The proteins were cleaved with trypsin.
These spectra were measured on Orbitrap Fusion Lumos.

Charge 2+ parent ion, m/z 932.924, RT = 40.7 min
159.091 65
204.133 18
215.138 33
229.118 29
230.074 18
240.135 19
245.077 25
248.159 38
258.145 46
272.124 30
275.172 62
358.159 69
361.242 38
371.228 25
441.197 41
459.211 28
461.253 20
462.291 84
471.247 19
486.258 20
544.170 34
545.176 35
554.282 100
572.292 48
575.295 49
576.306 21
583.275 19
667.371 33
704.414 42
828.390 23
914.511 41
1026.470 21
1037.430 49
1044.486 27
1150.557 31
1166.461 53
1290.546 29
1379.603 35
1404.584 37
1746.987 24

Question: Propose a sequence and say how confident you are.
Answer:
1) KLEDNVESEMDNWQK, probability 0.99

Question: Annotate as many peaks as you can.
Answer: 358.16: internal LED; 159.09: imm. W; 275.17: y2; 1166.46: y9; 575.30: y4; 1037.43: y8; 258.15: y2-NH3; 1404.58: b12; 1379.60: y11; 1290.55: b11; 1044.49: b9; 371.23: b3; 1026.47: b9-H2O; 461.25: y3; 486.26: b4; 583.28: b5-NH3

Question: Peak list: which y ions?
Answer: y2, y3, y4, y8, y9 and y11.